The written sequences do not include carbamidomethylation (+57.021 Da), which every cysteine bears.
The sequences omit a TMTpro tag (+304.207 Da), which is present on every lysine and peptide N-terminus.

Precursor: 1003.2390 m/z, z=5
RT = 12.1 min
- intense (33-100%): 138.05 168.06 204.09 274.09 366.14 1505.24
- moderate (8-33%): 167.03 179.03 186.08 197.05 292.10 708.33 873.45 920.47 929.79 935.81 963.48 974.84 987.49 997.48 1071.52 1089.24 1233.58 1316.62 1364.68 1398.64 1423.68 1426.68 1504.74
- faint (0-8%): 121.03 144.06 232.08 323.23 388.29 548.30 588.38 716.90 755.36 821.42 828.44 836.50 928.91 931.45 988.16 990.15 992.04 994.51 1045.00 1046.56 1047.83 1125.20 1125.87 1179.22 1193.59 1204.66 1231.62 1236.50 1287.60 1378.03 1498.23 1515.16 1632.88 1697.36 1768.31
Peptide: DQCIVDDITYNVN[Glycan:HexNAc4Hex5NeuAc2]DTFHK with an M+2 precursor (probable, 90%)
Chemical formula: C194[13C]14H327N33[15N]4O101S
Order not shown by the fragments: I8-T9, Y10-D14, T15-F16, H17-K18
Identified fragments: ox HexNAc fragment 138.05, ox HexNAc fragment 144.06, ox HexNAc-2H2O 168.06, ox HexNAc-H2O 186.08, ox HexNAc 204.09, ox NeuAc-H2O 274.09, ox NeuAc 292.10, ox HexHexNAc 366.14, b2 548.30, y2 588.38, b3 708.33, b4 821.42, y11++ 828.44, y4 836.50, b5 920.47, Y0+++ 935.81, Y3+++ 1125.20, Y4+++ 1179.22, y17++ 1193.59, b9 1364.68, Y1++ 1504.74, Y1++ iso1 1505.24, Y4++ 1768.31

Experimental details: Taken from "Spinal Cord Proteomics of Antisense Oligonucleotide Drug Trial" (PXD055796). Organism of origin: Homo sapiens. Sample details: run type: fraction series; material: spinal cord tissue; extract: high-pH reversed-phase peptide fraction; fraction: 54. The proteins were cleaved with trypsin. The peptide ions were fragmented by HCD; the mass spectrometer was Orbitrap Astral.